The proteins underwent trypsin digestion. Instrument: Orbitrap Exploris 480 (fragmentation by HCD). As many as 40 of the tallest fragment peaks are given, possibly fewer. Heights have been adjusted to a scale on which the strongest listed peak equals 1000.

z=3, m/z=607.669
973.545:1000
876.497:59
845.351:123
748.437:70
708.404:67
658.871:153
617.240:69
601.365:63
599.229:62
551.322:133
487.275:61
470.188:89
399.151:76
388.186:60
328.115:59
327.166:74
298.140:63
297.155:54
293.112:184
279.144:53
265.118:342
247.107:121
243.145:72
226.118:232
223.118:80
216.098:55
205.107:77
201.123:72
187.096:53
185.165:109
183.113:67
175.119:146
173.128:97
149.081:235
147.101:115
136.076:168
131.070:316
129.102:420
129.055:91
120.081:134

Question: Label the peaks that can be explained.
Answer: [(120.08, "F immonium"), (136.08, "Y immonium"), (173.13, "internal VT-CO"), (175.12, "y1+"), (183.11, "internal VT-H2O"), (201.12, "internal VT"), (216.10, "internal TN"), (226.12, "internal PQ"), (243.15, "internal NK"), (265.12, "a2+"), (293.11, "b2+"), (388.19, "b3-H2O+"), (487.28, "y8++"), (551.32, "y9++"), (601.37, "y5+"), (658.87, "y11++"), (708.40, "y12++"), (748.44, "y6+"), (876.50, "y7+"), (973.55, "y8+")]

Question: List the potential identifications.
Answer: EYLVTNKPQFAEIIR
Conf.: 0.99
Alternatives: -